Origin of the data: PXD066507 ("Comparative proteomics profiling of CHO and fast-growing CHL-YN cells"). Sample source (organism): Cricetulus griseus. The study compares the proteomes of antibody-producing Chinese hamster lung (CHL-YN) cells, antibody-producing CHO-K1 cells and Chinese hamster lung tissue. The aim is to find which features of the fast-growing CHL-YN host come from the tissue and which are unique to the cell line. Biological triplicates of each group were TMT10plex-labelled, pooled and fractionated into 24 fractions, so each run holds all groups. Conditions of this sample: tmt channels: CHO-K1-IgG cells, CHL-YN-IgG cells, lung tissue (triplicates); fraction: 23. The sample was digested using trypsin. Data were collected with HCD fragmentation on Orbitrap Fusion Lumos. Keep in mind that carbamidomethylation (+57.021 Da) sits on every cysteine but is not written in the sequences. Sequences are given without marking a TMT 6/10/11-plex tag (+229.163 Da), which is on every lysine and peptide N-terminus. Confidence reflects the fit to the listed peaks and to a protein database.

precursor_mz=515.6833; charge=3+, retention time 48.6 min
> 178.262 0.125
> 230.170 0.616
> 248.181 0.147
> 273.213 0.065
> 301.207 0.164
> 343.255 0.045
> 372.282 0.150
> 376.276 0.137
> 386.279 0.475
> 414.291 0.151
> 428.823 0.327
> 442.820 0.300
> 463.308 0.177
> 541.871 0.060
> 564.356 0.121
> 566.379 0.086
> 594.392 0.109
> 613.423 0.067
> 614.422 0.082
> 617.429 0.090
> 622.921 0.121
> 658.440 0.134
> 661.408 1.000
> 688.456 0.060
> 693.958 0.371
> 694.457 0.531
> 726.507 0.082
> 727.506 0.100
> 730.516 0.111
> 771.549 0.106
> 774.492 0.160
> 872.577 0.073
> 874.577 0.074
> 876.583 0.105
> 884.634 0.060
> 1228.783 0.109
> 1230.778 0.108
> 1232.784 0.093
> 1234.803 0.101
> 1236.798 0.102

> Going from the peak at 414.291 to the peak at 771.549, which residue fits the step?
The peaks are 357.258 apart, matching lysine (K) with a TMT 6/10/11-plex tag with residue mass 357.258.

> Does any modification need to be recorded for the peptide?
No, nothing to report.

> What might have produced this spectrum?
ALKIPTSK
Probability correct: 99%
Other contenders: -

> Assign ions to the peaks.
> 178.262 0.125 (?)
> 230.170 0.616 (tag ion)
> 248.181 0.147 (?)
> 273.213 0.065 (a1)
> 301.207 0.164 (b1)
> 343.255 0.045 (?)
> 372.282 0.150 (?)
> 376.276 0.137 (y1)
> 386.279 0.475 (b3++)
> 414.291 0.151 (b2)
> 428.823 0.327 (?)
> 442.820 0.300 (b4++)
> 463.308 0.177 (y2)
> 541.871 0.060 (b6++)
> 564.356 0.121 (y3)
> 566.379 0.086 (y6++)
> 594.392 0.109 (?)
> 613.423 0.067 (?)
> 614.422 0.082 (?)
> 617.429 0.090 (?)
> 622.921 0.121 (y7++)
> 658.440 0.134 (?)
> 661.408 1.000 (y4)
> 688.456 0.060 (?)
> 693.958 0.371 (?)
> 694.457 0.531 (?)
> 726.507 0.082 (?)
> 727.506 0.100 (?)
> 730.516 0.111 (?)
> 771.549 0.106 (b3)
> 774.492 0.160 (y5)
> 872.577 0.073 (?)
> 874.577 0.074 (?)
> 876.583 0.105 (?)
> 884.634 0.060 (b4)
> 1228.783 0.109 (?)
> 1230.778 0.108 (?)
> 1232.784 0.093 (?)
> 1234.803 0.101 (?)
> 1236.798 0.102 (?)

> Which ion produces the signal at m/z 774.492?
At m/z 774.492 the ion is y5, which denotes the last 5 residues (IPTSK), charge 1+.

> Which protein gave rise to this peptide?
Xanthine dehydrogenase/oxidase (H671_7g18408, A0A061I0X3), residues 1141 to 1148 (other genes whose proteins hold it: 1).